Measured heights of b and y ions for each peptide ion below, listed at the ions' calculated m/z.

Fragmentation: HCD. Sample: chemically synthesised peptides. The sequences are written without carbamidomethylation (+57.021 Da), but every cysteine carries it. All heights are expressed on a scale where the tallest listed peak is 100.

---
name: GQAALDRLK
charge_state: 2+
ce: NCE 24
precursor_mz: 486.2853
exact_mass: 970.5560
mz: [147.113, 186.087, 257.124, 260.197, 322.708, 328.162, 356.690, 358.227, 393.745, 416.298, 441.246, 457.775, 531.325, 556.273, 644.409, 712.374, 715.446, 786.483, 825.458]
intensity: [11, 82, 44, 4, 1, 15, 1, 5, 51, 23, 6, 10, 27, 9, 42, 5, 61, 100, 13]
assignment: ["y1+", "b2+", "b3+", "y2+", "y5++", "b4+", "b7++", "y6++", "y7++", "y3+", "b5+", "y8++", "y4+", "b6+", "y5+", "b7+", "y6+", "y7+", "b8+"]

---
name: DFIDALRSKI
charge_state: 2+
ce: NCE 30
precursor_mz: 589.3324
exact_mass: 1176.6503
mz: [132.102, 260.197, 263.103, 344.229, 347.229, 376.187, 401.743, 458.285, 491.214, 503.330, 523.785, 531.819, 562.251, 616.414, 687.451, 802.478, 831.436, 915.562, 918.468, 1046.563]
intensity: [8, 4, 74, 2, 4, 9, 8, 36, 7, 11, 3, 10, 4, 14, 31, 100, 5, 37, 3, 4]
assignment: ["y1+", "y2+", "b2+", "y6++", "y3+", "b3+", "y7++", "y8++", "b4+", "y4+", "b9++", "y9++", "b5+", "y5+", "y6+", "y7+", "b7+", "y8+", "b8+", "b9+"]

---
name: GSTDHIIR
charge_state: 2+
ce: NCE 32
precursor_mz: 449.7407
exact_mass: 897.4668
mz: [145.061, 175.119, 269.677, 288.203, 327.190, 377.714, 401.287, 421.230, 498.194, 538.346, 611.278, 653.373, 724.362, 754.421]
intensity: [17, 46, 68, 49, 32, 41, 77, 42, 18, 100, 9, 66, 4, 38]
assignment: ["b2+", "y1+", "y4++", "y2+", "y5++", "y6++", "y3+", "y7++", "b5+", "y4+", "b6+", "y5+", "b7+", "y6+"]

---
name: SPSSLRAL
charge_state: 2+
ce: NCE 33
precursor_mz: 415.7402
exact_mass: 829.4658
mz: [132.102, 185.092, 272.124, 359.240, 372.224, 472.324, 559.356, 646.388, 743.441]
intensity: [1, 21, 2, 5, 27, 10, 33, 100, 6]
assignment: ["y1+", "b2+", "b3+", "y3+", "y7++", "y4+", "y5+", "y6+", "y7+"]

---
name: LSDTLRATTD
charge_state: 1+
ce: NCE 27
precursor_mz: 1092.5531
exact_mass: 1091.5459
mz: [417.198, 563.278, 676.362, 686.383, 757.420, 777.410, 858.468, 892.437, 959.516]
intensity: [7, 4, 6, 25, 5, 100, 5, 8, 34]
assignment: ["b4+", "y5+", "y6+", "b6+", "b7+", "y7+", "b8+", "y8+", "b9+"]

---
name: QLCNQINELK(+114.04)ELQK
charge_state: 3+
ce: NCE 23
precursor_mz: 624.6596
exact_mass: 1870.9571
mz: [147.113, 242.150, 275.171, 380.222, 388.255, 402.181, 436.764, 501.285, 516.224, 517.298, 558.306, 614.848, 644.282, 678.340, 678.878, 735.899, 742.862, 757.366, 759.436, 799.404, 815.914, 863.433, 871.409, 872.520, 1000.452, 1001.563, 1113.536, 1115.605, 1228.690]
intensity: [28, 23, 13, 24, 13, 5, 29, 18, 15, 38, 77, 57, 33, 4, 24, 80, 4, 13, 56, 5, 100, 7, 5, 32, 8, 18, 4, 43, 4]
assignment: ["y1+", "b2+", "y2+", "y5++", "y3+", "b3+", "y6++", "y7++", "b4+", "y4+", "y8++", "y9++", "b5+", "b10++", "y10++", "y11++", "b11++", "b6+", "y5+", "b12++", "y12++", "b13++", "b7+", "y6+", "b8+", "y7+", "b9+", "y8+", "y9+"]

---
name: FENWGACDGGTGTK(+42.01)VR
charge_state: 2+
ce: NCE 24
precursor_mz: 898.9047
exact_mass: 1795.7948
mz: [175.119, 274.187, 277.118, 391.161, 444.293, 545.341, 577.241, 602.362, 610.788, 634.262, 703.410, 703.828, 705.299, 760.431, 760.849, 817.453, 825.370, 865.330, 932.480, 980.357, 1092.510, 1163.547, 1195.447, 1220.569, 1406.648, 1520.691, 1622.690]
intensity: [12, 7, 19, 34, 9, 5, 16, 20, 1, 6, 9, 29, 9, 11, 45, 31, 2, 5, 29, 8, 60, 33, 2, 100, 20, 5, 1]
assignment: ["y1+", "y2+", "b2+", "b3+", "y3+", "y4+", "b4+", "y5+", "y12++", "b5+", "y6+", "y13++", "b6+", "y7+", "y14++", "y8+", "y15++", "b7+", "y9+", "b8+", "y10+", "y11+", "b11+", "y12+", "y13+", "y14+", "b15+"]